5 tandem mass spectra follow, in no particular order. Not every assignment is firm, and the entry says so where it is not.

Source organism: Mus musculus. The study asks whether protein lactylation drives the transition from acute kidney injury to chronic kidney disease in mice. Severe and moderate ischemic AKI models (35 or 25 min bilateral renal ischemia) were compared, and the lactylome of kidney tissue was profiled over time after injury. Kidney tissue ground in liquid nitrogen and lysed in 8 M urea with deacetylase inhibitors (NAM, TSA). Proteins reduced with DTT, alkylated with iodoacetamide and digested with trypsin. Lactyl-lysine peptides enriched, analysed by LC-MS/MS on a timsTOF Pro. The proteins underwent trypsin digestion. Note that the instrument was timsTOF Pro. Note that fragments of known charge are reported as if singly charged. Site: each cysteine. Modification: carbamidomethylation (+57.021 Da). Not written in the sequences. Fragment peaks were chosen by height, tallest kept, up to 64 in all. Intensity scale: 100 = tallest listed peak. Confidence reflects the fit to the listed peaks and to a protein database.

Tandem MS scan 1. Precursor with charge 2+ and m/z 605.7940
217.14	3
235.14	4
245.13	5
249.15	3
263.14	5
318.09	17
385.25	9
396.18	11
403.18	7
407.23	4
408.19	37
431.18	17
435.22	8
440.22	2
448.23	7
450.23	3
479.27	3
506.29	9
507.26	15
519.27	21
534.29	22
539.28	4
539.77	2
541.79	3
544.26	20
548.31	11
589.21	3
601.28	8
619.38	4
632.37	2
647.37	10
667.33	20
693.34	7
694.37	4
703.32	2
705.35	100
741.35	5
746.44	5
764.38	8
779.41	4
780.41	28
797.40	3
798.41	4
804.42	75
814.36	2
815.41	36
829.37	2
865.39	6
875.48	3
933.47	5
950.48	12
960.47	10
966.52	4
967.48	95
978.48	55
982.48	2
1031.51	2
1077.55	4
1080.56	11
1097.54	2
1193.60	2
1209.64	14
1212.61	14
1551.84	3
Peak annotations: 978.48 (b8), 815.41 (b7), 780.41 (y6), 534.29 (int. GK[+86.0368]YV), 544.26 (b5), 667.33 (y5), 431.18 (b4), 318.09 (b3), 950.48 (a8), 396.18 (y3), 548.31 (int. LGK[+86.0368]Y), 960.47 (b8-H2O), 385.25 (int. LGK[+86.0368]), 601.28 (b6), 435.22 (int. GK[+86.0368]Y), 403.18 (a4), 1077.55 (b9), 539.28 (b9++), 797.40 (b7-H2O), 539.77 (y9-NH3++)
First choice: DSDILGK[+86.0368]YVD, probability 90%
Mods: hydroxyisobutyrylation on K7 | Precursor error: -2.5 ppm | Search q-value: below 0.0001 | Measured neutral mass: 1209.573 Da

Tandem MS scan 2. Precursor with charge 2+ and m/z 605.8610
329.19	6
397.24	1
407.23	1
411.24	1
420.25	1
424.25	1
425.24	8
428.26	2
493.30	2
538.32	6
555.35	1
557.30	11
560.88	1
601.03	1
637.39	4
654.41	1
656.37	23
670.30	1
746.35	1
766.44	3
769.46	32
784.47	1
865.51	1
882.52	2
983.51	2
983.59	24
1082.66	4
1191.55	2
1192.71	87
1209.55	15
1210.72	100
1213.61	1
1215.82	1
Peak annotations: 1210.72 (p), 769.46 (y7), 983.59 (y8), 656.37 (y6), 557.30 (y5), 425.24 (b3-NH3), 538.32 (b4-NH3), 329.19 (y3), 1082.66 (y9), 637.39 (b5-NH3), 766.44 (b6-NH3), 428.26 (y4), 882.52 (b7), 424.25 (b3-H2O), 411.24 (y4-NH3), 555.35 (b4), 865.51 (b7-NH3), 654.41 (b5)
First choice: QVK[+86.0368]IVEVGPR, probability 90%
Mods: hydroxyisobutyrylation on K3 | Precursor error: -0.6 ppm | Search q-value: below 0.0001 | Measured neutral mass: 1209.707 Da

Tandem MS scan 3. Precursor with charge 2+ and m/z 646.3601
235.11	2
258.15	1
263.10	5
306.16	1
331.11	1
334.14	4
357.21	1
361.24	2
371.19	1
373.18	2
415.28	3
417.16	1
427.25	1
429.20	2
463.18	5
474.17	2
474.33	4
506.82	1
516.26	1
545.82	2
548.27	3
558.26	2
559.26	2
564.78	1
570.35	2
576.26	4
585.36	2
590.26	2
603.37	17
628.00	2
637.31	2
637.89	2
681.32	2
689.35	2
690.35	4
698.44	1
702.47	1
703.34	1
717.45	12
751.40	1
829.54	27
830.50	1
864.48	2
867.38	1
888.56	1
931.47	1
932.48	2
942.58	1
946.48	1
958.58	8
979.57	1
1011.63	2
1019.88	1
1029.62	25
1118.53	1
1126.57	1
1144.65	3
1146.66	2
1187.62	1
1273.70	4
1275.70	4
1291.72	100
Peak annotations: 1291.72 (p), 829.54 (y6), 1029.62 (y8), 603.37 (y4), 958.58 (y7), 263.10 (b2), 463.18 (b4), 576.26 (b5), 334.14 (b3), 474.33 (y3), 548.27 (a5), 1144.65 (y9), 415.28 (y6++), 235.11 (a2), 585.36 (y4-H2O), 361.24 (y2), 429.20 (int. DAEL), 689.35 (b6), 570.35 (int. LEIK[+86.0368]), 558.26 (b5-H2O), 698.44 (y5-H2O), 931.47 (b8), 427.25 (int. AELL)
First choice: FDAELLEIK[+86.0368]K, probability 90%
Mods: hydroxyisobutyrylation on K9 | Precursor error: -1.1 ppm | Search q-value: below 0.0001 | Measured neutral mass: 1290.706 Da

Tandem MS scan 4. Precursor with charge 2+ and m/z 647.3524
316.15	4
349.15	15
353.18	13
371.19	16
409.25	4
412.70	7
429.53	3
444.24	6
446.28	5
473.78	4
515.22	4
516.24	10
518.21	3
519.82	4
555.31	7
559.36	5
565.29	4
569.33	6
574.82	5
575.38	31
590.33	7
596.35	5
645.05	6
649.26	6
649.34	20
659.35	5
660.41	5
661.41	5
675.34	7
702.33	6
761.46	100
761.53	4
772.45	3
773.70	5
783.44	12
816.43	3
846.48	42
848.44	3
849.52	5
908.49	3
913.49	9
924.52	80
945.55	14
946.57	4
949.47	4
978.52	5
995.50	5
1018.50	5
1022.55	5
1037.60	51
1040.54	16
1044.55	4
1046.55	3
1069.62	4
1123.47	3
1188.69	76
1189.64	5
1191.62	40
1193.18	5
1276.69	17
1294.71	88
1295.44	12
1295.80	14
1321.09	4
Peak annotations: 846.48 (y6), 349.15 (b3), 945.55 (y7), 590.33 (y9++), 660.41 (y5), 446.28 (y3), 559.36 (y4), 1044.55 (b8-H2O), 848.44 (b7)
First choice: NAYVWTLK[+86.0368]GR, probability 35%
Measured neutral mass: 1292.690 Da

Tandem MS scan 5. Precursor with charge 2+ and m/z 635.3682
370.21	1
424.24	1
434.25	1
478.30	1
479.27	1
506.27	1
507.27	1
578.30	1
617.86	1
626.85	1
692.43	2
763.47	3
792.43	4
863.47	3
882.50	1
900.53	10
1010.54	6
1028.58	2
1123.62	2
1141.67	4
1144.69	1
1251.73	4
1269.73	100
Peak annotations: 1269.73 (p), 900.53 (y7), 1010.54 (b9), 1141.67 (y9), 792.43 (b7), 863.47 (b8), 763.47 (y6), 692.43 (y5), 1028.58 (y8), 1123.62 (b10), 578.30 (b6), 507.27 (b5), 478.30 (y4), 626.85 (p-NH3++), 370.21 (b4)
First choice: GALQHAK[+86.0368]AFLK, probability 90%
Mods: hydroxyisobutyrylation on K7 | Precursor error: -1.8 ppm | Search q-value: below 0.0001 | Measured neutral mass: 1268.722 Da